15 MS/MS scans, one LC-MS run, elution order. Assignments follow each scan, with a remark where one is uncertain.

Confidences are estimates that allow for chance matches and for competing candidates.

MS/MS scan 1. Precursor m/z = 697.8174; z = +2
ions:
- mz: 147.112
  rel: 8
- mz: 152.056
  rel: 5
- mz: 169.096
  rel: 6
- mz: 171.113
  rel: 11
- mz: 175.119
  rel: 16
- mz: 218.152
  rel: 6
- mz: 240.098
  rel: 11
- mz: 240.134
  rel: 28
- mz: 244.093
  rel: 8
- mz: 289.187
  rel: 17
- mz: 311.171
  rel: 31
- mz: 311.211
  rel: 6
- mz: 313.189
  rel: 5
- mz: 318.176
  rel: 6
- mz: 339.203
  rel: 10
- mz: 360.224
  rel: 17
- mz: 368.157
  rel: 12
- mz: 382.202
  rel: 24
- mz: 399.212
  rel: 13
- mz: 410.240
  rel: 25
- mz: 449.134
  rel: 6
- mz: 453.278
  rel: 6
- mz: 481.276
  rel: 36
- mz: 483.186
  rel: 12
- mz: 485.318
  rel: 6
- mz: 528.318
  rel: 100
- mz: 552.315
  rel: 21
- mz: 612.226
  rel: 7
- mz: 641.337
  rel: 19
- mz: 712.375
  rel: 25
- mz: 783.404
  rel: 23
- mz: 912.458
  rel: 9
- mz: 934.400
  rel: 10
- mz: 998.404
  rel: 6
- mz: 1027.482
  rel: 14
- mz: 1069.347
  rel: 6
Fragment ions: 175.119 [y_1], 399.212 [y_3], 641.337 [y_5], 712.375 [y_6], 783.404 [y_7], 912.458 [y_8], 1027.482 [y_9], 240.098 [b_2], 368.157 [b_3], 483.186 [b_4], 612.226 [b_5]
Possible identities: {"[-17.0265]-QQQDEAALESHR": 0.99}
Share of listed intensity explained: 28%; Backbone bonds with an ion: 8 of 11; Stretches of unproven order: Q1-Q2, L8-E9, S10-H11

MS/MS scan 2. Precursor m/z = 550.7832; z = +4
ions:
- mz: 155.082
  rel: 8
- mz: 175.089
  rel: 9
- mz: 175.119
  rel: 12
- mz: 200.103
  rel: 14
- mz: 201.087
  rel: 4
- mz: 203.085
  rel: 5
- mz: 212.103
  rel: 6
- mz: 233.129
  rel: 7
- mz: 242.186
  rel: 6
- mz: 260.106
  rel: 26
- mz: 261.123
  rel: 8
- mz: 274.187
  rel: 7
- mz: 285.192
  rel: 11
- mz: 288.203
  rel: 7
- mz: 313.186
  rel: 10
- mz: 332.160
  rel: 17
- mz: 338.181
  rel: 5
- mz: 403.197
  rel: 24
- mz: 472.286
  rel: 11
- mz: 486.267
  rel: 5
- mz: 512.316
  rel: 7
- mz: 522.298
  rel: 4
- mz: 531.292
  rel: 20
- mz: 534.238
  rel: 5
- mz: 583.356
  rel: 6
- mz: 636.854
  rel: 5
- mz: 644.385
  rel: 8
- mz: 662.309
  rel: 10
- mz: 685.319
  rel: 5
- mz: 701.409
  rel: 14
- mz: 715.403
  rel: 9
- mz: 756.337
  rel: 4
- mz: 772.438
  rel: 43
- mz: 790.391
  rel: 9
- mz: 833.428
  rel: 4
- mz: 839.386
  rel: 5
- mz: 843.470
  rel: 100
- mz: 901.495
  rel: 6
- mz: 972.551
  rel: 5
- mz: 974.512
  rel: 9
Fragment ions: 175.119 [y_1], 472.286 [y_4], 901.495 [y_8], 972.551 [y_9], 522.298 [y_10++], 636.854 [y_13++], 685.319 [b_6], 756.337 [b_7], 583.356 [y_5-NH3], 839.386 [b_8-H2O]
Possible identities: {"MNARPDATAGTAAAEATKPVTR": 0.90}
Share of listed intensity explained: 13%; Backbone bonds with an ion: 8 of 21; Stretches of unproven order: M1-D6, T8-A9, G10-A12, E15-K18, P19-T21

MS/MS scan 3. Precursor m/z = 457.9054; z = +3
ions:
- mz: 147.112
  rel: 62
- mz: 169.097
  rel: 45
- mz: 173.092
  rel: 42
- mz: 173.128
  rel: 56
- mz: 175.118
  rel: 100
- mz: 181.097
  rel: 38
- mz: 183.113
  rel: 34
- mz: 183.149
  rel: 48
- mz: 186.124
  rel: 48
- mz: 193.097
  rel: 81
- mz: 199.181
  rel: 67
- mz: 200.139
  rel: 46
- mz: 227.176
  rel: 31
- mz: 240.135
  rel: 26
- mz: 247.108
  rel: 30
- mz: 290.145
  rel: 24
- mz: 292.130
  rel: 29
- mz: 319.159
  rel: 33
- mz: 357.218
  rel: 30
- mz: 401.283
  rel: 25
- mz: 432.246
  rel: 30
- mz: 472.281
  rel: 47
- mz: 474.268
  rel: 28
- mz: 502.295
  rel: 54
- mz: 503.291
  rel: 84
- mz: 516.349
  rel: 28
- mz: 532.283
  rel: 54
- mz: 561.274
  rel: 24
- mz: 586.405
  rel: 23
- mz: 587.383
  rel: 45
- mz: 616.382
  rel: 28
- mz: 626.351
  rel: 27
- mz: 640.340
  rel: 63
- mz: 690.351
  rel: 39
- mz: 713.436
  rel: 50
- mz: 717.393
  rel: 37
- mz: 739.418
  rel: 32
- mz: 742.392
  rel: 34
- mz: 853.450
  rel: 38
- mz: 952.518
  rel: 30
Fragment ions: 147.112 [y_1], 319.159 [y_3], 432.246 [y_4], 503.291 [y_5], 640.340 [y_6], 739.418 [y_7], 853.450 [y_8], 952.518 [y_9], 292.130 [b_3], 532.283 [y_10-NH3++]
Possible identities: {"AGYQVNVHAIGDK": 0.99}
Share of listed intensity explained: 27%; Backbone bonds with an ion: 9 of 12; Stretches of unproven order: A1-Y3, G11-D12

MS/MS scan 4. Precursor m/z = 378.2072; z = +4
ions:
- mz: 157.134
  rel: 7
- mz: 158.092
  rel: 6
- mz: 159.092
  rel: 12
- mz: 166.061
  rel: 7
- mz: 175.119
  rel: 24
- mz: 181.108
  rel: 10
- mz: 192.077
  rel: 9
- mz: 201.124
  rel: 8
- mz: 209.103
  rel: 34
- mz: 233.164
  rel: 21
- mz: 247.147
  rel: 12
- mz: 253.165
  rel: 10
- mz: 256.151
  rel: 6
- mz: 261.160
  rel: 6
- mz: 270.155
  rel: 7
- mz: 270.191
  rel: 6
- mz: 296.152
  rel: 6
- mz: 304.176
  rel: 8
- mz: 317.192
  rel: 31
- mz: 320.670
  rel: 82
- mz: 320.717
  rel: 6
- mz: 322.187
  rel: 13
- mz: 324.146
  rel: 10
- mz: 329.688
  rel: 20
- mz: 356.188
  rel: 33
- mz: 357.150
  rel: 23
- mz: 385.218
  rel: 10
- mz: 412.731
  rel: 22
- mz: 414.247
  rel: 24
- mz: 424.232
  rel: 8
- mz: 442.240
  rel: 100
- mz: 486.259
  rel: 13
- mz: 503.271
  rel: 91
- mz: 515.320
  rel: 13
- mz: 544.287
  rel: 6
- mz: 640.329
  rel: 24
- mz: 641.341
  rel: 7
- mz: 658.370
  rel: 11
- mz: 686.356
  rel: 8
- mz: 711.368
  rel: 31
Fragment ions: 175.119 [y_1], 317.192 [y_3], 503.271 [y_4], 640.329 [y_5], 320.670 [y_5++], 711.368 [y_6], 356.188 [y_6++], 412.731 [y_7++], 486.259 [y_8++], 270.191 [b_2], 385.218 [b_3], 442.240 [b_4], 686.356 [b_6], 158.092 [y_1-NH3], 253.165 [b_2-NH3], 424.232 [b_4-H2O], 414.247 [a_4], 658.370 [a_6], 181.108 [internal AH-CO], 209.103 [internal AH], 233.164 [internal FL-CO], 261.160 [internal FL], 296.152 [internal HW-CO], 322.187 [internal LAH], 324.146 [internal HW], 159.092 [imm W]
Possible identities: {"LRDGPFLAHWAAR": 0.99}
Share of listed intensity explained: 82%; Backbone bonds with an ion: 10 of 12; Stretches of unproven order: L1-R2

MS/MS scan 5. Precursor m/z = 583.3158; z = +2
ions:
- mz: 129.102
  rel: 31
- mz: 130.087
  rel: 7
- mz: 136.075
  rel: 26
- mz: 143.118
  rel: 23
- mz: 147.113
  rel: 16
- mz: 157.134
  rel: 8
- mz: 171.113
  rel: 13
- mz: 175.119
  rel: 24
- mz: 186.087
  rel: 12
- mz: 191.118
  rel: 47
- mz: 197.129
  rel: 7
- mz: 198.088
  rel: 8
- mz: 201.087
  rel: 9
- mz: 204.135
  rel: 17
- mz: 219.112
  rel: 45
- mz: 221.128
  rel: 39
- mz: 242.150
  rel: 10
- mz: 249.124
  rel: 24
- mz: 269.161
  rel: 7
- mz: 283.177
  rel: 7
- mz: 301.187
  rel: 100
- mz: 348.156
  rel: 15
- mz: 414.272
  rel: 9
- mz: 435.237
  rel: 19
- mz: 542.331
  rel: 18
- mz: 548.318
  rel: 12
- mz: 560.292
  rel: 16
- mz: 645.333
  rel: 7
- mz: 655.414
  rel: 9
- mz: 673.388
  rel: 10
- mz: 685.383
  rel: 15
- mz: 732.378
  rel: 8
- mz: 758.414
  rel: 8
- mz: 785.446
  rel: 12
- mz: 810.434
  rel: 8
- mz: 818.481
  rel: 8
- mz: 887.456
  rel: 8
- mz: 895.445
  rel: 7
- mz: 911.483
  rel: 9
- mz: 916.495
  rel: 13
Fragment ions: 147.113 [y_1], 204.135 [y_2], 301.187 [y_3], 414.272 [y_4], 542.331 [y_6], 655.414 [y_7], 818.481 [y_8], 219.112 [b_2], 348.156 [b_3], 129.102 [y_1-H2O], 130.087 [y_1-NH3], 283.177 [y_3-H2O], 191.118 [a_2], 143.118 [internal LG-CO], 171.113 [internal LG], 201.087 [internal AE], 242.150 [internal LGA], 136.075 [imm Y]
Possible identities: {"FAEYLGALPGK": 0.99}
Share of listed intensity explained: 59%; Backbone bonds with an ion: 8 of 10; Stretches of unproven order: F1-A2, G6-A7

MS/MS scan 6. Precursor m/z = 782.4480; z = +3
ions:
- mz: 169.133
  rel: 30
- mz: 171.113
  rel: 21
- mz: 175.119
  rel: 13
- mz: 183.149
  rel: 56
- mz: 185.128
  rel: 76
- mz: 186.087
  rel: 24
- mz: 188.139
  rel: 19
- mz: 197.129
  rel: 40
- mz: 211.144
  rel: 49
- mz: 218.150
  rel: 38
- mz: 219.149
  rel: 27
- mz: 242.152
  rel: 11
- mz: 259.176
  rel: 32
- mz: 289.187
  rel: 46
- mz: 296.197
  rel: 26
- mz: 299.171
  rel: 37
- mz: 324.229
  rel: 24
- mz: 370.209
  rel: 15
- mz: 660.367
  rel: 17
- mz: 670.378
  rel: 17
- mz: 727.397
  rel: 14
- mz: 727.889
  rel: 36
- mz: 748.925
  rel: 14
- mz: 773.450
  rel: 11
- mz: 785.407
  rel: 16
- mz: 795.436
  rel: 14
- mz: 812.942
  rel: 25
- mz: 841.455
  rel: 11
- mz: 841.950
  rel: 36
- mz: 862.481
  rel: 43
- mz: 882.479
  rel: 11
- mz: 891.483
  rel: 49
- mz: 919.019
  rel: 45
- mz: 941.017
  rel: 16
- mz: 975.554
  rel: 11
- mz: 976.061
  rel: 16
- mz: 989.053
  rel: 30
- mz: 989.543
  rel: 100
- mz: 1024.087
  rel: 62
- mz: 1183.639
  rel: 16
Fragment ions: 218.150 [y_2], 289.187 [y_3], 660.367 [y_7], 773.450 [y_8], 812.942 [y_17++], 862.481 [y_18++], 919.019 [y_19++], 975.554 [y_20++], 1024.087 [y_21++], 171.113 [b_2], 299.171 [b_3], 242.152 [internal VAA], 324.229 [internal PII], 976.061 [y_20++ iso1]
Possible identities: {"LGQPIIVENRPGAAGVIGTNVAAK": 0.90}
Share of listed intensity explained: 34%; Backbone bonds with an ion: 10 of 23; Stretches of unproven order: L1-G2, E8-V16, G18-V21, A23-K24

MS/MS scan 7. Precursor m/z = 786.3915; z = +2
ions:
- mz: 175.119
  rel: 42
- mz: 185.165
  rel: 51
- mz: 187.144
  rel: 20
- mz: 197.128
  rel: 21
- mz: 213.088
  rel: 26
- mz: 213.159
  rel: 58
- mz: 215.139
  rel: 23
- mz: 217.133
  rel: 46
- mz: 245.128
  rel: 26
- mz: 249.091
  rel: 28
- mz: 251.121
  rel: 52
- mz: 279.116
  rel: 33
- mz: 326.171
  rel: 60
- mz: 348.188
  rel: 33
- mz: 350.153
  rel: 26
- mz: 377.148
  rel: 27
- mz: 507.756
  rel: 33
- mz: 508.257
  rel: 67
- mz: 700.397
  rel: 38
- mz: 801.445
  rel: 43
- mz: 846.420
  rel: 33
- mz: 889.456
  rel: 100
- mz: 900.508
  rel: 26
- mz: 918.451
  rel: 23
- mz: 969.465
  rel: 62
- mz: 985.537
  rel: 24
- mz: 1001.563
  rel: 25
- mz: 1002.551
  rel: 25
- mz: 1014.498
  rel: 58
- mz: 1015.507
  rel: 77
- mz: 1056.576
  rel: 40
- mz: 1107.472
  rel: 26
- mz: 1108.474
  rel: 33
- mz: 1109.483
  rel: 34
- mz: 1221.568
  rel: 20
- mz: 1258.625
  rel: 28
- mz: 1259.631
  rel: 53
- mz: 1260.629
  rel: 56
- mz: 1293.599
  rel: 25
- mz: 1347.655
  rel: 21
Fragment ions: 969.465 [y_8], 249.091 [b_2], 377.148 [b_4]
Possible identities: {"M[+15.9949]TGALLPSAQEYFK": 0.60, "something else": 0.40}

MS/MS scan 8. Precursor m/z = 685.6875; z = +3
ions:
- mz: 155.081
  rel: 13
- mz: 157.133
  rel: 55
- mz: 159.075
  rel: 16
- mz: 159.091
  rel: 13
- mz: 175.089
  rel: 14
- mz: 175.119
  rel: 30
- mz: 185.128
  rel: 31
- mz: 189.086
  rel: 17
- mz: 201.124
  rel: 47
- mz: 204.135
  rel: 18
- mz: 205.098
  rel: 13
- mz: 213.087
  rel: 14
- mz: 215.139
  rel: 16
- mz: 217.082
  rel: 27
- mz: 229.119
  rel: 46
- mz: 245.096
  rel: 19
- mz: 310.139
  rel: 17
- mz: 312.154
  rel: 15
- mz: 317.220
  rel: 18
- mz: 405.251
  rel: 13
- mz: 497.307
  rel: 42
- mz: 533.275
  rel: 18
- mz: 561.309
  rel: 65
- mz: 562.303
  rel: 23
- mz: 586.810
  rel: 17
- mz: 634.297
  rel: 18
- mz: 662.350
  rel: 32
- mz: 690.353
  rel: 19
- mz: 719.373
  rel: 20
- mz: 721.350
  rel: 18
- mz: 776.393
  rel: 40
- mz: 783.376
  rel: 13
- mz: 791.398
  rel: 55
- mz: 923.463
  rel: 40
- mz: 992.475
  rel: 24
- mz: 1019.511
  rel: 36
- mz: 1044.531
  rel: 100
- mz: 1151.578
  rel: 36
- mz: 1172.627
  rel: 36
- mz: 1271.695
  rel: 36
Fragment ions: 204.135 [y_2], 317.220 [y_3], 561.309 [y_5], 662.350 [y_6], 791.398 [y_7], 1019.511 [y_9], 405.251 [b_3], 719.373 [b_6], 776.393 [b_7], 923.463 [b_8], 1151.578 [b_10], 497.307 [y_5-CH4SO]
Possible identities: {"KYLDAQGFIDIETPM[+15.9949]LGK": 0.99}
Share of listed intensity explained: 36%; Backbone bonds with an ion: 11 of 17; Stretches of unproven order: K1-L3, D4-Q6, P14-M15, G17-K18

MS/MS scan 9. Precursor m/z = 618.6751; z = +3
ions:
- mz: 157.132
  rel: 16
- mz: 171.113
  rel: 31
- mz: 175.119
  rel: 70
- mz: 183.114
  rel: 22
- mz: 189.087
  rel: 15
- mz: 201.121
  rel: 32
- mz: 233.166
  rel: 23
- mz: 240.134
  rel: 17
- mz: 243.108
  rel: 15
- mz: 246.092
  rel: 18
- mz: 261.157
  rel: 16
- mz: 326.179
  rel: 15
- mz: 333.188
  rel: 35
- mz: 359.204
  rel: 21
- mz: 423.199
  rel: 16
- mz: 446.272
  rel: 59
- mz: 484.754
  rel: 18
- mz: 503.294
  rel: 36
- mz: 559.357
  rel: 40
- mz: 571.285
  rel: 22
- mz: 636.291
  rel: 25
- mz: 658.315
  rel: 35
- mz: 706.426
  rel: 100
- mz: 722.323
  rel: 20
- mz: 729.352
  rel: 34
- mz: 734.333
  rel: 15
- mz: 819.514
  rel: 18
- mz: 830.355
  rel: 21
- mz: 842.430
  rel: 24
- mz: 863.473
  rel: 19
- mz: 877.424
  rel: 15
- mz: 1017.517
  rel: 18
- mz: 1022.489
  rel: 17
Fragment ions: 175.119 [y_1], 333.188 [y_3], 446.272 [y_4], 559.357 [y_5], 706.426 [y_6], 819.514 [y_7], 863.473 [y_15++], 240.134 [b_2-NH3], 171.113 [internal IG]
Possible identities: {"QKQVSFTDTIFIIGTR": 0.90}
Share of listed intensity explained: 43%; Backbone bonds with an ion: 7 of 15; Stretches of unproven order: K2-T9, G14-T15

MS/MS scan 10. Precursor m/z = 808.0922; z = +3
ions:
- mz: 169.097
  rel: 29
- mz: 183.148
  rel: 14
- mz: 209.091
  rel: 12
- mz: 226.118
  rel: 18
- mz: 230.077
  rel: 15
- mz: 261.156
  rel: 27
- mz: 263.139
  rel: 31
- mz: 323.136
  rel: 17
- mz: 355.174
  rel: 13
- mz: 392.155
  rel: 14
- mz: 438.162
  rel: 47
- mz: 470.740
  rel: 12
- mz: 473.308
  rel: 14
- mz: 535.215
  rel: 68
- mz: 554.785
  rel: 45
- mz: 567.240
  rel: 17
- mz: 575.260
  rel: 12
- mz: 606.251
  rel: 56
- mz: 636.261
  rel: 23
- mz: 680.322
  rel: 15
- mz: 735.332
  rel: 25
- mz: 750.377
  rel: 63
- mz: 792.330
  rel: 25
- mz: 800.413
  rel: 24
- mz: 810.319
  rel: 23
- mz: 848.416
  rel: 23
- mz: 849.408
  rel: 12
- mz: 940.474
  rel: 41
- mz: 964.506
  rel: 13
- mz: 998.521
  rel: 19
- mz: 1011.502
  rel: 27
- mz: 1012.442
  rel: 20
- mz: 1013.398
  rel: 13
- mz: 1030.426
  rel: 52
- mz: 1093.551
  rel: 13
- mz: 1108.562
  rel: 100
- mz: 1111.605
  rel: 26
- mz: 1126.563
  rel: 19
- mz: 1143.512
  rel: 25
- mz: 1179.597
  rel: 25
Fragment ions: 750.377 [y_6], 964.506 [y_8], 1093.551 [y_9], 998.521 [b_10], 1111.605 [b_11]
Possible identities: {"TSLSRPVEGAIFAETIPFTETR": 0.60, "something else": 0.40}

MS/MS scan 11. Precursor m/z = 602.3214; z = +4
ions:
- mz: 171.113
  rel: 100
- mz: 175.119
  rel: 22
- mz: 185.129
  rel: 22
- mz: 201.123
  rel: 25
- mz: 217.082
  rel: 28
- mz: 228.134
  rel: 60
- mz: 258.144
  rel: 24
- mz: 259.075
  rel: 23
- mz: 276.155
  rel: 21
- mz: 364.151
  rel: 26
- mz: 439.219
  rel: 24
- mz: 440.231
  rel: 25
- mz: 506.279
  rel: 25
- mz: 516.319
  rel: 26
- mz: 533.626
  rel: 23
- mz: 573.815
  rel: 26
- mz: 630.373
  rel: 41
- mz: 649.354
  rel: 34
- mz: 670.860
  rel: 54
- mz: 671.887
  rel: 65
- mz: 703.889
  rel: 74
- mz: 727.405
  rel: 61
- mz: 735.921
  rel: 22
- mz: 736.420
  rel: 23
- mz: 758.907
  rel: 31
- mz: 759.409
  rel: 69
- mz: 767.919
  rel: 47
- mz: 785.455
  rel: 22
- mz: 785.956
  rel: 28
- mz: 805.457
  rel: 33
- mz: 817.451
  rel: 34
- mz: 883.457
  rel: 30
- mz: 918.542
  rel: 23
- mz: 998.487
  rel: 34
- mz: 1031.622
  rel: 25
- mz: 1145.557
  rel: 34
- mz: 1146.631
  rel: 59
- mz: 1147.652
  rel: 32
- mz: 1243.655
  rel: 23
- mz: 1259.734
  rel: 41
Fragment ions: 175.119 [y_1], 440.231 [y_4], 1243.655 [y_11], 670.860 [y_12++]
Possible identities: {"SKQVEYFLAPPSPFVYLGHAR": 0.90}
Share of listed intensity explained: 9%; Backbone bonds with an ion: 4 of 20; Stretches of unproven order: S1-A9, P11-L17, G18-A20
Probable second peptide in the scan: GIVQM[+15.9949]LDLLRPIYEK (3+, m/z 602.01): 171.113 [b_2], 276.155 [y_2], 439.219 [y_3], 649.354 [y_5], 805.457 [y_6], 918.542 [y_7], 1031.622 [y_8], 1259.734 [y_10]

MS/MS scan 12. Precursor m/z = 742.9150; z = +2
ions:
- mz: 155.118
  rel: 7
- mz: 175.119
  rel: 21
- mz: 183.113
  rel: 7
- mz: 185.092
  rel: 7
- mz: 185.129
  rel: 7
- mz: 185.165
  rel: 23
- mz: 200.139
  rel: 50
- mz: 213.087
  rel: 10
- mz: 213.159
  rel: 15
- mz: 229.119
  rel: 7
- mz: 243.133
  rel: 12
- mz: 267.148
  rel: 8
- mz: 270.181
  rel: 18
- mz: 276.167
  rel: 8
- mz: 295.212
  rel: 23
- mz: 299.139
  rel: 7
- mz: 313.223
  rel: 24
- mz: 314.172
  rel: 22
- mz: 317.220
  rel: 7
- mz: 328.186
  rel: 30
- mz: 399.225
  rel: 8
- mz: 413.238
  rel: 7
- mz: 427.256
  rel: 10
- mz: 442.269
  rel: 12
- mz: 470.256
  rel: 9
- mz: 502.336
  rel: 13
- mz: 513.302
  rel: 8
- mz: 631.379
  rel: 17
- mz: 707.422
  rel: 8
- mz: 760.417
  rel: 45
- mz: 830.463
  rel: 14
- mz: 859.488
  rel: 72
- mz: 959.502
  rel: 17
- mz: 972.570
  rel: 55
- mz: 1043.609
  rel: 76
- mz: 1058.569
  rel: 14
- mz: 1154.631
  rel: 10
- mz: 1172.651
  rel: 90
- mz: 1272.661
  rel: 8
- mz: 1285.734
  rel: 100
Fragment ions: 317.220 [y_3], 830.463 [y_8], 959.502 [y_9], 1058.569 [y_10], 1272.661 [y_12], 213.159 [b_2], 328.186 [b_3], 427.256 [b_4], 185.165 [a_2]
Possible identities: {"VLDVVEALEAEGIK": 0.90}
Share of listed intensity explained: 15%; Backbone bonds with an ion: 6 of 13; Stretches of unproven order: V1-L2, A7-E11, G12-K14
Probable second peptide in the scan: AKLEALVEELITR (2+, m/z 742.94): 175.119 [y_1], 200.139 [b_2], 276.167 [y_2], 313.223 [b_3], 442.269 [b_4], 502.336 [y_4], 513.302 [b_5], 631.379 [y_5], 760.417 [y_6], 859.488 [y_7], 972.570 [y_8], 1043.609 [y_9], 1172.651 [y_10], 1285.734 [y_11]

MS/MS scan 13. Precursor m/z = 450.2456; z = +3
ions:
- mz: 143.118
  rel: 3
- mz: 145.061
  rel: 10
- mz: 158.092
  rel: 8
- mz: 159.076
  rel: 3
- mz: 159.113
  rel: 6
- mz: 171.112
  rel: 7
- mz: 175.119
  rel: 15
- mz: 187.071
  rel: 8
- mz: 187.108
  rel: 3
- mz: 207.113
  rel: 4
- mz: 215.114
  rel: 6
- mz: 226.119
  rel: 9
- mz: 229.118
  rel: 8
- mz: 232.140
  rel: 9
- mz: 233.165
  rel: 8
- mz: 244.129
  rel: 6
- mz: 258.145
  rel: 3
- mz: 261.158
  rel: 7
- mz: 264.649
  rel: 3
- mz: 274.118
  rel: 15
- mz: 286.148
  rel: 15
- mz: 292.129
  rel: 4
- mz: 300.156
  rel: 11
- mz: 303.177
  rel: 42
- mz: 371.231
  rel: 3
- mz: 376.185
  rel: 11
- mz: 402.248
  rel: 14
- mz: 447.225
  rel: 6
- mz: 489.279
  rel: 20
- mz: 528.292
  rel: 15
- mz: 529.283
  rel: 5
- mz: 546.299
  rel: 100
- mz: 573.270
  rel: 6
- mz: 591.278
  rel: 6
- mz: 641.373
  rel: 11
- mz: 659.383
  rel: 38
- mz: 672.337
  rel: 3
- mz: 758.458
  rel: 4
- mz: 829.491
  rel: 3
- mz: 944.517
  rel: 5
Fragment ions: 175.119 [y_1], 232.140 [y_2], 303.177 [y_3], 402.248 [y_4], 489.279 [y_5], 546.299 [y_6], 659.383 [y_7], 758.458 [y_8], 829.491 [y_9], 944.517 [y_10], 145.061 [b_2], 292.129 [b_3], 591.278 [b_6], 158.092 [y_1-NH3], 215.114 [y_2-NH3], 286.148 [y_3-NH3], 528.292 [y_6-H2O], 264.649 [y_6-H2O++], 641.373 [y_7-H2O], 274.118 [b_3-H2O], 573.270 [b_6-H2O], 672.337 [b_7-H2O], 143.118 [internal AV-CO], 159.076 [internal DA-CO], 159.113 [internal SV-CO], 171.112 [internal AV], 187.071 [internal DA], 187.108 [internal SV], 226.119 [internal GSV-H2O], 229.118 [internal LD], 233.165 [internal FL-CO], 244.129 [internal GSV], 258.145 [internal IGS], 261.158 [internal FL], 300.156 [internal LDA], 376.185 [internal FLD], 447.225 [internal FLDA]
Possible identities: {"GSFLDAVIGSVAGR": 0.99}
Share of listed intensity explained: 97%; Backbone bonds with an ion: 12 of 13; Stretches of unproven order: G1-S2

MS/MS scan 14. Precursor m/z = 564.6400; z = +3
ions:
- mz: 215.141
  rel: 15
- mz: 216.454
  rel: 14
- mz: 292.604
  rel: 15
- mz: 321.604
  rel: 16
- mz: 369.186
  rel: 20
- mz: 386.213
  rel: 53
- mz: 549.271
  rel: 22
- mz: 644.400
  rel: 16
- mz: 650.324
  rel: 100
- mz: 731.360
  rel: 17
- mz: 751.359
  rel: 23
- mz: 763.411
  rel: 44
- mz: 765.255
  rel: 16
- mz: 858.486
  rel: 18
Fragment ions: 386.213 [y_3], 549.271 [y_4], 650.324 [y_5], 763.411 [y_6], 369.186 [y_3-NH3], 858.486 [y_7-H2O], 215.141 [internal LT]
Possible identities: {"ESMLLELLLTYPNR": 0.90}
Share of listed intensity explained: 70%; Backbone bonds with an ion: 4 of 13; Stretches of unproven order: E1-L8, P12-R14

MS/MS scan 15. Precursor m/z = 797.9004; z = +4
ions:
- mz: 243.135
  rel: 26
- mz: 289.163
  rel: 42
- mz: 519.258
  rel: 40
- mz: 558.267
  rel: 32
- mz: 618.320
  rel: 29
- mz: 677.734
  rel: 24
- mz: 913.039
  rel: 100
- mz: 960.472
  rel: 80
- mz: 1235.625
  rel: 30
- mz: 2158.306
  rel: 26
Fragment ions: 289.163 [y_3], 519.258 [y_5], 618.320 [y_6], 960.472 [y_9], 558.267 [b_5]
Possible identities: {"LC[+57.0215]ANVPGQWAIQTALGGYQSINDLVTEGGR": 0.60, "something else": 0.40}

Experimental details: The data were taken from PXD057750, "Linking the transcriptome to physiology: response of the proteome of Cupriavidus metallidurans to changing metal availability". Derived from Cupriavidus metallidurans CH34. Experimental condition: medium: Tris-buffered mineral salt medium with sodium gluconate. The protease used was trypsin. Instrument: Orbitrap Exploris 480, HCD.